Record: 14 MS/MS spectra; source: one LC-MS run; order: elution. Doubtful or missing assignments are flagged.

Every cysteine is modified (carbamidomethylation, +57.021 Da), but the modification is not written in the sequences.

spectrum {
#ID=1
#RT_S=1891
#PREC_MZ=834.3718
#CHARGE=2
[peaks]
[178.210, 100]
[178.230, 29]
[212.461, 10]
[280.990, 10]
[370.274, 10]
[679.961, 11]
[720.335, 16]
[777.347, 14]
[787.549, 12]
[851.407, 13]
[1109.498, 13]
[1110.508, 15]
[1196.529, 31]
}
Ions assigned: 851.407 y8, 1109.498 y10 +EE, 1196.529 y11 +S, 777.347 y13^2 +DK[GG], 1110.508 y10 iso1
ID: NDK[GG]SEEEQSSSSVK [90%]
Explained intensity: 30% | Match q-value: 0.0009 | Order taken from the database: D2-K3, E7-K14

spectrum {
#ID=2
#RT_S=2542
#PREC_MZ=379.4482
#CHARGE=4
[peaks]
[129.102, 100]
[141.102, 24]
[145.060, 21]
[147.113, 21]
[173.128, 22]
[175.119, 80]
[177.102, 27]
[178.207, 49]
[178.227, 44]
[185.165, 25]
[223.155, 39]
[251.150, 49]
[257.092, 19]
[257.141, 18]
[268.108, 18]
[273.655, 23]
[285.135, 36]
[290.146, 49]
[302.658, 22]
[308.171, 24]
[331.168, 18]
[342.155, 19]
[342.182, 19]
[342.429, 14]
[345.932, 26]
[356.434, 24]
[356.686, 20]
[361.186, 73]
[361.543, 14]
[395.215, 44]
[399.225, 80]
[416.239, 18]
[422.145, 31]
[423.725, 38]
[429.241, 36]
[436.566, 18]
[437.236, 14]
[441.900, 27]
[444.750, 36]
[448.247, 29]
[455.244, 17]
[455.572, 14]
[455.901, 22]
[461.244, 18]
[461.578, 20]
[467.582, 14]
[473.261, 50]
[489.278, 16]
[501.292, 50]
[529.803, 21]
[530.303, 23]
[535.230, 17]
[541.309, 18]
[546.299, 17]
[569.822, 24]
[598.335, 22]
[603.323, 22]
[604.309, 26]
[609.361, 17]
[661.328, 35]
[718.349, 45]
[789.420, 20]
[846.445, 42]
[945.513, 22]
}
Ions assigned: 175.119 y1 +R, 290.146 y2 +D, 361.186 y3 +A, 489.278 y4 +K, 604.309 y5 +D, 302.658 y5^2, 846.445 y6 +K[GG], 423.725 y6^2, 945.513 y7 +V, 473.261 y7^2, 529.803 y8^2 +L, 598.335 y9^2 +H, 399.225 y9^3, 448.247 y10^3 +F, 145.060 a2, 342.155 internal-GFH, 455.244 internal-GFHL, 530.303 y8^2 iso1
ID: DGFHLVK[GG]DKADR [65%]; or DGFHLVKDK[GG]ADR [30%]

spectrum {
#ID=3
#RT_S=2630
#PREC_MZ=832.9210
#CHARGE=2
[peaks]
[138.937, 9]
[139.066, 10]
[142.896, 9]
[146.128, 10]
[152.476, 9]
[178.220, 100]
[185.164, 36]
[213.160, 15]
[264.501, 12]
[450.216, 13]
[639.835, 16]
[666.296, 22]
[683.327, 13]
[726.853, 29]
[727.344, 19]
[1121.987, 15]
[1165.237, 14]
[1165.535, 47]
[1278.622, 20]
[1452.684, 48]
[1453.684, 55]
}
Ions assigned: 450.216 y4, 666.296 y6 +TD, 1165.535 y9 +EQK[GG], 1278.622 y10 +I, 683.327 y11^2 +S, 1452.684 y12 +S, 726.853 y12^2, 213.160 b2 +VI, 185.164 a2, 1453.684 y12 iso1
ID: VISSIEQK[GG]TDTSDK [90%]
Explained intensity: 57% | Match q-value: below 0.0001 | Order taken from the database: V1-I2, E6-K8, T9-D10, T11-K14

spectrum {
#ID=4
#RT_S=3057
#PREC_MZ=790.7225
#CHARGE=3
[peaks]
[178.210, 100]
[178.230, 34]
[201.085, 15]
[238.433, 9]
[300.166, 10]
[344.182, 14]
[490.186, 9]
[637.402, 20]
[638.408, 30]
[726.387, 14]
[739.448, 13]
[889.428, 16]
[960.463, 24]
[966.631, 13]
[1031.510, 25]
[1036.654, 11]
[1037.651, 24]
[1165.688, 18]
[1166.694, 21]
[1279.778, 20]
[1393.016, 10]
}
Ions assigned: 889.428 y8, 960.463 y9 +A, 1031.510 y10 +A, 201.085 b2 +AE
ID: AEAEK[GG]QLQQAQAAGAEQEVEK [60%]

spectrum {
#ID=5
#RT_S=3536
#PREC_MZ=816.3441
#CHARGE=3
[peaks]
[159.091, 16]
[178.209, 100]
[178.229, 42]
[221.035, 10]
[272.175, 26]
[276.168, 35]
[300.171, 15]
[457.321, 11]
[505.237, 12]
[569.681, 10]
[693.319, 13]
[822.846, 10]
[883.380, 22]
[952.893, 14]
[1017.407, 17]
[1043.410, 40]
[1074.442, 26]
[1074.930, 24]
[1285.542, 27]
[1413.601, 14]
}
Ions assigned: 276.168 y2 +TR, 505.237 y4 +ND, 883.380 y7 +CAF, 1043.410 y8 +C, 1285.542 y9 +K[GG], 1413.601 y10 +Q, 822.846 y12^2 +CA, 1074.442 y17^2, 300.171 b2 +LW, 272.175 a2, 159.091 Imm-W
ID: LWDEASTCAQK[GG]CCAFNDTR [90%]
Explained intensity: 50% | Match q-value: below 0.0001 | Order taken from the database: L1-W2, D3-T7, C8-A9, C13-F15, N16-D17, T18-R19

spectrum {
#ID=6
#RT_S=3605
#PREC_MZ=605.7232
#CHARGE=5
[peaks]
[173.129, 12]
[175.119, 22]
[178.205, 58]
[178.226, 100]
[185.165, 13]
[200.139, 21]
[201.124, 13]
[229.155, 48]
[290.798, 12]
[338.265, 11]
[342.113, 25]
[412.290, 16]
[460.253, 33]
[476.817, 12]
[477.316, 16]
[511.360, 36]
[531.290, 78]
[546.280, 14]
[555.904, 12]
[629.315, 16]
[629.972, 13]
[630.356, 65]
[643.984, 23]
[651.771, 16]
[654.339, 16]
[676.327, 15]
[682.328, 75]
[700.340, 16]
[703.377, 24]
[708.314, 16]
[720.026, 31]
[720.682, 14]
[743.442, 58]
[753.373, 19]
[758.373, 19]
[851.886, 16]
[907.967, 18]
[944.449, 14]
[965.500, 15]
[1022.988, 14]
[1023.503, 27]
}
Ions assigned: 175.119 y1 +R, 460.253 y4 +GID, 531.290 y5 +A, 630.356 y6 +V, 743.442 y7 +L, 907.967 y17^2, 643.984 y18^3 +D, 1022.988 y19^2 +D, 682.328 y19^3, 720.026 y20^3 +I, 200.139 b2 +KA, 412.290 b4 +VI, 511.360 b5 +V
ID: KAVIVK[GG]NIDDGTSDRPYSHALVAGIDR [90%]
Explained intensity: 45% | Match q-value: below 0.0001 | Order taken from the database: K1-A2, V3-I4, K6-N7, G11-A20, G24-D26

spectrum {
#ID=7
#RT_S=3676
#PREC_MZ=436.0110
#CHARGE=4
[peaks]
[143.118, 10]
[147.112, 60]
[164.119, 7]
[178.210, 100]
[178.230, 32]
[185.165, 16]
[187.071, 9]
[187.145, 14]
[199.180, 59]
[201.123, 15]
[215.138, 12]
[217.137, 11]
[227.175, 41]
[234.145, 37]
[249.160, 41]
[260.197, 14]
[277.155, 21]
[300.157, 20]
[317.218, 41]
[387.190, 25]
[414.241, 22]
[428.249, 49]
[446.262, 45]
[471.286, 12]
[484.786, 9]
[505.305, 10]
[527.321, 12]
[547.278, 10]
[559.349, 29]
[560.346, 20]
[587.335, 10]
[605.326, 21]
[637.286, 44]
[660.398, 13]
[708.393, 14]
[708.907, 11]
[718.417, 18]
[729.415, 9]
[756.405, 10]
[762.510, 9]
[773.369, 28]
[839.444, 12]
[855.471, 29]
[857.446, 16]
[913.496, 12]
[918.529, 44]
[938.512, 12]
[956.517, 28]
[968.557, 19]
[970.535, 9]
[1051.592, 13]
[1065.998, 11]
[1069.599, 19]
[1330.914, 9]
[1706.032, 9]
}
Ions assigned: 147.112 y1 +K, 260.197 y2 +I, 317.218 y3 +G, 446.262 y4 +E, 559.349 y5 +L, 660.398 y6 +T, 587.335 y10^2, 708.393 y11^2 +K[GG], 227.175 b2 +IL, 968.557 b7, 484.786 b7^2, 428.249 y4-H2O, 199.180 a2, 300.157 internal-LEG
ID: ILVK[GG]RDELTLEGIK [99%]
Explained intensity: 34% | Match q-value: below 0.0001 | Order taken from the database: R5-E7

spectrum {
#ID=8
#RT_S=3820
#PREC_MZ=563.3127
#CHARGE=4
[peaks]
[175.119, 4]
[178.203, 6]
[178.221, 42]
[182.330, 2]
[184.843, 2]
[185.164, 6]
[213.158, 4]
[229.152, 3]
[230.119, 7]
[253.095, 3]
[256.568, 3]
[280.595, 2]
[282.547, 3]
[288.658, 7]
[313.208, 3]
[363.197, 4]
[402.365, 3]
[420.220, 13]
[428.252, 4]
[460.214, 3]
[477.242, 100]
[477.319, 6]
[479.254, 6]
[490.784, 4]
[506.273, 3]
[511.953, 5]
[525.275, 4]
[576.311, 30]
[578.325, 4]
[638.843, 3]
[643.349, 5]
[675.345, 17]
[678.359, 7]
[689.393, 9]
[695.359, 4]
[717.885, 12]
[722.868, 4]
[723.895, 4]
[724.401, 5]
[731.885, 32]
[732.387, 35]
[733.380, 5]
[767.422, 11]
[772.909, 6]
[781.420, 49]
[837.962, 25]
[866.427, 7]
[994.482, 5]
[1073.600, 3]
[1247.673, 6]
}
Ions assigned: 175.119 y1 +R, 363.197 y3 +ST, 420.220 y4 +G, 477.242 y5 +G, 576.311 y6 +V, 288.658 y6^2, 689.393 y7 +L, 428.252 b4, 675.345 b11^2, 731.885 b12^2 +L, 781.420 b13^2 +V, 837.962 b14^2 +L, 460.214 y5-NH3, 230.119 y5-H2O^2, 724.401 y14-H2O^2, 772.909 b13-NH3^2, 185.164 internal-LV-CO, 213.158 internal-LV, 253.095 internal-HD, 732.387 b12^2 iso1
ID: DAKLDK[GG]AQIHDLVLVGGSTR [70%]; or DAK[GG]LDKAQIHDLVLVGGSTR [20%]

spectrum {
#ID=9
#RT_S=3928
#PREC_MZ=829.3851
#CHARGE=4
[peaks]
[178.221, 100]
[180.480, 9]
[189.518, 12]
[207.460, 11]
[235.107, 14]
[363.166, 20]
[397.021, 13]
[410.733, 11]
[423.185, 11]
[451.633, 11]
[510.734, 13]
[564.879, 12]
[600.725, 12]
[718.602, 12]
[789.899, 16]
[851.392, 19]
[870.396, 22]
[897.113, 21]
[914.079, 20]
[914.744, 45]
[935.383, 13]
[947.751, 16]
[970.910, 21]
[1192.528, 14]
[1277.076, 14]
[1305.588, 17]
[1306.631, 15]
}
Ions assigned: 970.910 y16^2, 1192.528 y20^2, 851.392 y22^3 +PA, 870.396 y23^3 +G, 914.079 y24^3 +M, 235.107 b2 +YA, 363.166 b3 +Q, 1277.076 b23^2
ID: YAQLVMGPAGSGK[GG]STYCATMVQHCEALNR [90%]
Explained intensity: 28% | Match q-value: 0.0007 | Order taken from the database: Y1-A2, L4-V5, P8-A9, G10-K13, S14-H23, C24-R29

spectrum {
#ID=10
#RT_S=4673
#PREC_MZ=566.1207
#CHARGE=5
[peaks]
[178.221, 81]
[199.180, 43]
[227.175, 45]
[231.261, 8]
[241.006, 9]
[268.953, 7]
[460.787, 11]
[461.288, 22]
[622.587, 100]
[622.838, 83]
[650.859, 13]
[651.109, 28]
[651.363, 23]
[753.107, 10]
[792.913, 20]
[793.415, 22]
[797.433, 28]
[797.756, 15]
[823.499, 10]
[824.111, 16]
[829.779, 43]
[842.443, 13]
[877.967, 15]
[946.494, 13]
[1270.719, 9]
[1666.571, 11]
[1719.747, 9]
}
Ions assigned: 792.913 y14^2, 842.443 y15^2 +V, 877.967 y16^2 +A, 946.494 y17^2 +H, 797.433 y22^3, 829.779 y23^3 +P, 227.175 b2 +LL, 793.415 y6-H2O, 199.180 a2
ID: LLLPGELAKHAVSEGTKAVTKYTSAK[GG] [40%]; or LLLPGELAKHAVSEGTK[GG]AVTKYTSAK [35%]; or LLLPGELAKHAVSEGTKAVTK[GG]YTSAK [15%]

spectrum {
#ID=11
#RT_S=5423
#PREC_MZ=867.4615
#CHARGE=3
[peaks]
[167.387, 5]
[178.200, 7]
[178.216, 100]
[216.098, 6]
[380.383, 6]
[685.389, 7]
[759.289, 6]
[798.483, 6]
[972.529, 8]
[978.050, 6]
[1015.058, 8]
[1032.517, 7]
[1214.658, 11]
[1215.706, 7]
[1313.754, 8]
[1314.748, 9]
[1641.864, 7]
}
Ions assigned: 685.389 y7, 798.483 y8 +L, 972.529 y10 +SS, 1214.658 y11 +K[GG], 1313.754 y12 +V, 216.098 b2 +SQ, 1314.748 y12 iso1
ID: SQNVM[Oxidation]AAASIANIVK[GG]SSLGPVGLDK [90%]
Explained intensity: 26% | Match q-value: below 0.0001 | Order taken from the database: S1-Q2, N3-I13, G19-K25

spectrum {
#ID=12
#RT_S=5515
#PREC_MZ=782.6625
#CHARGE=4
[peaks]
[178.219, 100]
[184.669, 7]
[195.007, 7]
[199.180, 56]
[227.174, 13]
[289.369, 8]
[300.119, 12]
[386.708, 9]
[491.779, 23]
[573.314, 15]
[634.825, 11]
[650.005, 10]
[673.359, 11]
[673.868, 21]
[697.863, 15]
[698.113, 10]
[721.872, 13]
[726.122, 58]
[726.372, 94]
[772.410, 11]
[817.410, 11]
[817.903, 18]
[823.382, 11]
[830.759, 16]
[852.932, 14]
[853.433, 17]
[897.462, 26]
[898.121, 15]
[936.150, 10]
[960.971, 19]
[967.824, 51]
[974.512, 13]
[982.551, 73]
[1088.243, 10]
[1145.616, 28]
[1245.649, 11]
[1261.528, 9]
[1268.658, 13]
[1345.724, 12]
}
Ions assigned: 772.410 y6, 386.708 y6^2, 982.551 y8 +PL, 491.779 y8^2, 1145.616 y9 +Y, 573.314 y9^2, 1345.724 y11 +SI, 673.359 y11^2, 817.410 y13^2 +CQ, 852.932 y14^2 +A, 967.824 y24^3, 726.122 y24^4, 227.174 b2 +LI, 199.180 a2, 300.119 internal-PDS, 726.372 y24^4 iso1, 853.433 y14^2 iso1
ID: LIPDSIGK[GG]DIEKACQSIYPLHDVFVR [50%]; or LIPDSIGKDIEK[GG]ACQSIYPLHDVFVR [40%]

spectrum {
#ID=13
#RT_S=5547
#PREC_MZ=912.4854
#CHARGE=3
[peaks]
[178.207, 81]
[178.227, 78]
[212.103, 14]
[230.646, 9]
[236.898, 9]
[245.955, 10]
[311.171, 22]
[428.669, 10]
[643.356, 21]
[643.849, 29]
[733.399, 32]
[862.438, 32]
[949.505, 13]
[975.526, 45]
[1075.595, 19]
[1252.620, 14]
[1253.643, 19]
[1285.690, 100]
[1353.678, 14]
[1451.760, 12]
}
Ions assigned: 733.399 y7, 862.438 y8 +E, 975.526 y9 +I, 1285.690 y12 +PNV, 1252.620 b9, 212.103 internal-PN, 311.171 internal-VPN
ID: FQK[GG]TLYVEEVVPNVIEPSFGLGR [60%]

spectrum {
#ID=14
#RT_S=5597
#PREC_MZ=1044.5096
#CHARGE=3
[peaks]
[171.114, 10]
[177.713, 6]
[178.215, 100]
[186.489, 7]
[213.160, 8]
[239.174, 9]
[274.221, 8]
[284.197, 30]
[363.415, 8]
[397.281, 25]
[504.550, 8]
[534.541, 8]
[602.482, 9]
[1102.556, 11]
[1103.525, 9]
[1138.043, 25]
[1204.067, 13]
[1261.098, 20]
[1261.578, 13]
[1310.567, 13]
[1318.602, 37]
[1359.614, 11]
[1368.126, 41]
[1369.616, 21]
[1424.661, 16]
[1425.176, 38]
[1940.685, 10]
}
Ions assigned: 1138.043 y21^2, 1261.098 y23^2 +DM, 1318.602 y24^2 +D, 1368.126 y25^2 +V, 1424.661 y26^2 +L, 171.114 b2 +VA, 284.197 b3 +I, 397.281 b4 +L, 1359.614 y25-NH3^2, 213.160 internal-LV
ID: VAILVDDMADTCGTICHAADKLLSAGATK[GG] [30%]; or VAILVDDMADTCGTICHAADK[GG]LLSAGATK [25%]

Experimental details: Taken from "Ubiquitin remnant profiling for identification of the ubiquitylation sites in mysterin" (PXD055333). Origin (species): Homo sapiens. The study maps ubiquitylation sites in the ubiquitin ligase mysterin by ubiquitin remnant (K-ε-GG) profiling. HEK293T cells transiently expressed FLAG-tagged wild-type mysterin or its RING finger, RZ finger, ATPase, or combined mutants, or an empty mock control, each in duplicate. Proteins were subjected to digestion with trypsin. MS instrument: Orbitrap Fusion Lumos | fragmentation: HCD.